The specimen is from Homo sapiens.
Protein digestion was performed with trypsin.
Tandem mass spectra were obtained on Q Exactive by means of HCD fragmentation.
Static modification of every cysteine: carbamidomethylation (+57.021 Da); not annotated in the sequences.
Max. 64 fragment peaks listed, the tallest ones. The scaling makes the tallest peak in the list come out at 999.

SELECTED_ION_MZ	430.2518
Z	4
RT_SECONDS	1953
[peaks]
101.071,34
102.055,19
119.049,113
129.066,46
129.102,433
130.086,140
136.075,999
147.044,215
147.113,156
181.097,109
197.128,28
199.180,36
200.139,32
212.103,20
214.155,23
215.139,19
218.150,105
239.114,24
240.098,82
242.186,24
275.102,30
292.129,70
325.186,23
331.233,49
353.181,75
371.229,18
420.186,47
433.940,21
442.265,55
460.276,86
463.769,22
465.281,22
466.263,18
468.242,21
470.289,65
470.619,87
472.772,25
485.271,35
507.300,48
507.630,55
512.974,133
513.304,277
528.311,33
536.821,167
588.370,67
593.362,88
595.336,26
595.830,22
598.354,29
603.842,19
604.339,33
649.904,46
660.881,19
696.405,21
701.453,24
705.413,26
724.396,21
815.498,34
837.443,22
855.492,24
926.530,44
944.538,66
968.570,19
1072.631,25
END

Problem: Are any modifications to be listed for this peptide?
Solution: None to report.

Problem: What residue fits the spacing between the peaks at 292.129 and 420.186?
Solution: gap=128.057; residue=glutamine (Q); residue mass=128.059

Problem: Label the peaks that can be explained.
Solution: 147.113 (y1+), 218.150 (y2+), 331.233 (y3+), 460.276 (y4+), 588.370 (y5+), 701.453 (y6+), 815.498 (y7+), 944.538 (y8+), 472.772 (y8++), 1072.631 (y9+), 536.821 (y9++), 593.362 (y10++), 649.904 (y11++), 292.129 (b2+), 420.186 (b3+), 129.102 (y1-H2O+), 130.086 (y1-NH3+), 200.139 (y2-H2O+), 442.265 (y4-H2O+), 926.530 (y8-H2O+), 463.769 (y8-H2O++), 528.311 (y9-NH3++), 705.413 (y12-NH3++), 275.102 (b2-NH3+), 242.186 (internal IK), 371.229 (internal IKE), 485.271 (internal IKEN), 101.071 (immonium Q), 102.055 (immonium E), 136.075 (immonium Y)

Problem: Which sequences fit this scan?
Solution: YQQLIKENLKEIAK
Match confidence: confident, 99%

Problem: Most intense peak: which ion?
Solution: m/z 136.075, ion immonium Y, the immonium ion of tyrosine.

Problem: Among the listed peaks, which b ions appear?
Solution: b2 and b3.

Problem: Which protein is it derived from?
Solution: Methylmalonate-semialdehyde/malonate-semialdehyde dehydrogenase [acylating], mitochondrial (ALDH6A1, Q02252), residues 108 to 121.